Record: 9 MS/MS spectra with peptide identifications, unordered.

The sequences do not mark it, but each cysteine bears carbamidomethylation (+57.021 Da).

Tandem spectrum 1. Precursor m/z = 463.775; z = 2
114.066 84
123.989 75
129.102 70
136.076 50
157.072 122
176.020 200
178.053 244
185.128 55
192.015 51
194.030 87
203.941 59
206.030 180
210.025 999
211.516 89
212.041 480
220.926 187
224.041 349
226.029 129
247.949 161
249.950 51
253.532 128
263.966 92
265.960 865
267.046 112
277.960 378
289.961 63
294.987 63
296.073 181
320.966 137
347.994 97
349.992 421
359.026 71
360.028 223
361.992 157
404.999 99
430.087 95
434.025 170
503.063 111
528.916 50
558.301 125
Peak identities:
y5: 558.30
b2: 185.13
ID: LAALPANTR
Est. probability: 0.90

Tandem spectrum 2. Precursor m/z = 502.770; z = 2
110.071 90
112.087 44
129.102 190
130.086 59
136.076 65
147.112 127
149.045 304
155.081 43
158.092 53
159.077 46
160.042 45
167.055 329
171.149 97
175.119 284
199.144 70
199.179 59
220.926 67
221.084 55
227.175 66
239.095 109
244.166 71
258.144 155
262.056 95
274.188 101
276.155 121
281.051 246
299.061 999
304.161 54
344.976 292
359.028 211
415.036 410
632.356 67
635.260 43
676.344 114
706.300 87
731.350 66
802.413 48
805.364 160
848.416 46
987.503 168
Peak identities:
y1: 175.12
y2: 274.19
y5: 632.36
b6: 731.35
y1-NH3: 158.09
y7: 848.42
imm. R-NH3: 112.09
ID: RTDNMIVR
Est. probability: 0.90

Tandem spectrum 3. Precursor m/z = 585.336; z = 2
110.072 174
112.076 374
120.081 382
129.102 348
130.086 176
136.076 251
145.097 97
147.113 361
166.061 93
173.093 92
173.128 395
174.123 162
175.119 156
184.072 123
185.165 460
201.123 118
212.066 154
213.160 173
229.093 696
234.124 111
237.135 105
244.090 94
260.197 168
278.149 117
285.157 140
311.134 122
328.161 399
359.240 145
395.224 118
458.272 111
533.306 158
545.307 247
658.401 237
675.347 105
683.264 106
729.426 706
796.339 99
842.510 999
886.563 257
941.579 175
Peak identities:
y8: 842.51
y7: 729.43
b2: 229.09
internal-VL-CO: 185.17
b3: 328.16
y5: 545.31
y9: 941.58
internal-VL: 213.16
y1: 175.12
b2-NH3: 212.07
y3: 359.24
b3-NH3: 311.13
ID: NNVLALADIAR
Est. probability: 0.99

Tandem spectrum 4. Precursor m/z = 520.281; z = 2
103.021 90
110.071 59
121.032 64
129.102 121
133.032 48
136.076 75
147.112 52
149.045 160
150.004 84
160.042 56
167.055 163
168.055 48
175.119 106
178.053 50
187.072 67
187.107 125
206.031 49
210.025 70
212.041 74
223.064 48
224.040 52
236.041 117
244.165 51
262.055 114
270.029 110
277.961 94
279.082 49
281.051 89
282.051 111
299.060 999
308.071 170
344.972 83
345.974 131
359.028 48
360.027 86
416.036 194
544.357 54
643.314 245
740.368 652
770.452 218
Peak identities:
y6: 770.45
y1: 175.12
y4: 544.36
ID: (-17.03)-QASPEQIKR
Est. probability: 0.90

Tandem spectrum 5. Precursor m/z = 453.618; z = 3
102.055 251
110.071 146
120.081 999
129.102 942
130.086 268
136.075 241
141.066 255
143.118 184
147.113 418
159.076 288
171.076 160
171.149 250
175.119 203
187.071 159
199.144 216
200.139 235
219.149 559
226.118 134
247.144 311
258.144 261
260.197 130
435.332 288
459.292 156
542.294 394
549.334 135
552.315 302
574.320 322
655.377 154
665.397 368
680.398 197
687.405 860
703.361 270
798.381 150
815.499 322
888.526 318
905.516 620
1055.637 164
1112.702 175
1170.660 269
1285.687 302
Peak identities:
imm. F: 120.08
y1-H2O: 129.10
y7: 687.41
a2: 219.15
y1: 147.11
y8: 815.50
b2: 247.14
y1-NH3: 130.09
y11: 1112.70
internal-PGA: 226.12
ID: VFVVVKPGATLTK
Est. probability: 0.90

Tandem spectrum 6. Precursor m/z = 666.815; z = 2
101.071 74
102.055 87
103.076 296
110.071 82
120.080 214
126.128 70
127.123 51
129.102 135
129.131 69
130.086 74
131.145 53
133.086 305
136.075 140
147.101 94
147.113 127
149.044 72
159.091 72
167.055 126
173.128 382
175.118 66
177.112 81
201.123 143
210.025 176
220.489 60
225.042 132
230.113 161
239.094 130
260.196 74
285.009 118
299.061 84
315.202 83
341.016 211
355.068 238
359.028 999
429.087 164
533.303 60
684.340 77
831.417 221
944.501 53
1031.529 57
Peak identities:
y7: 831.42
imm. F: 120.08
imm. E: 102.06
y6: 684.34
y1: 175.12
y9: 1031.53
y8: 944.50
ID: DGESLFAFSGFR
Est. probability: 0.90

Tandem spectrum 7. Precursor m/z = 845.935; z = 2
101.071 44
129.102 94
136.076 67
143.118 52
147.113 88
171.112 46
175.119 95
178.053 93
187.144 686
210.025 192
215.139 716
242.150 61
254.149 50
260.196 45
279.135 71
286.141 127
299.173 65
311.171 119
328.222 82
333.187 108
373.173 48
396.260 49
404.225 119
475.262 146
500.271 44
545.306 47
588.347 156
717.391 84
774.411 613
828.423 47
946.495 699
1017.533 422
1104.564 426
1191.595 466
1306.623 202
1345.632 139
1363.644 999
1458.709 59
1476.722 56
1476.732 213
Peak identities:
y15: 1363.64
b2: 215.14
y10: 946.50
a2: 187.14
y8: 774.41
y13: 1191.60
y12: 1104.56
y11: 1017.53
y16: 1476.73
y14: 1306.62
y6: 588.35
y5: 475.26
y15-H2O: 1345.63
internal-IGD: 286.14
y4: 404.23
y3: 333.19
y1: 175.12
y7: 717.39
b3: 328.22
y16-H2O: 1458.71
internal-IG-CO: 143.12
internal-IGDS: 373.17
internal-IG: 171.11
b5: 500.27
ID: TLIGDSSATAGELAASAR
Est. probability: 0.99

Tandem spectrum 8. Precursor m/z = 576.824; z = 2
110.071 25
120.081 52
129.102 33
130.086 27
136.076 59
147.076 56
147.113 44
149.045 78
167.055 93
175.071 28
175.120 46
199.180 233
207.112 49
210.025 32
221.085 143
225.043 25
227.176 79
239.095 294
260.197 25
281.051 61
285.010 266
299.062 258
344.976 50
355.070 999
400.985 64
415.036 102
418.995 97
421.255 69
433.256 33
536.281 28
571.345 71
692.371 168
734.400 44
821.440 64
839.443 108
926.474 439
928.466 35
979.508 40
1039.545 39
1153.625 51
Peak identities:
y8: 926.47
a2: 199.18
y6: 692.37
y7: 839.44
b2: 227.18
y3: 421.26
y7-H2O: 821.44
imm. F: 120.08
y1: 175.12
y9: 1039.55
y4: 536.28
ID: LLSFGVDFVR
Est. probability: 0.99

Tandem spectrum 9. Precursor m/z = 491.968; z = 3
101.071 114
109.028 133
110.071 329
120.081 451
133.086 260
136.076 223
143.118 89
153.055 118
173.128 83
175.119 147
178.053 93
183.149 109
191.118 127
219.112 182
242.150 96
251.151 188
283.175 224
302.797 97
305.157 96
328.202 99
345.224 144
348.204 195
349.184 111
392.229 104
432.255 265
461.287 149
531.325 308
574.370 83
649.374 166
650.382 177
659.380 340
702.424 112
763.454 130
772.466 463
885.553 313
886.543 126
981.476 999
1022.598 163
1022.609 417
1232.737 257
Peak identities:
y7: 772.47
y9: 1022.61
y6: 659.38
imm. H: 110.07
y8: 885.55
y5: 531.33
y4: 432.26
y11: 1232.74
internal-PLH: 348.20
internal-LH: 251.15
b13++: 650.38
internal-LPLH: 461.29
y1: 175.12
y3: 345.22
a2: 101.07
b7: 702.42
y3-NH3: 328.20
b3: 242.15
internal-PLHLI: 574.37
ID: AGLPLHLIQVSGLR
Est. probability: 0.99

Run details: The proteins were cleaved with trypsin. These are deconvoluted peaks, so an ion of higher charge, the precursor included, can appear at its 1+ m/z.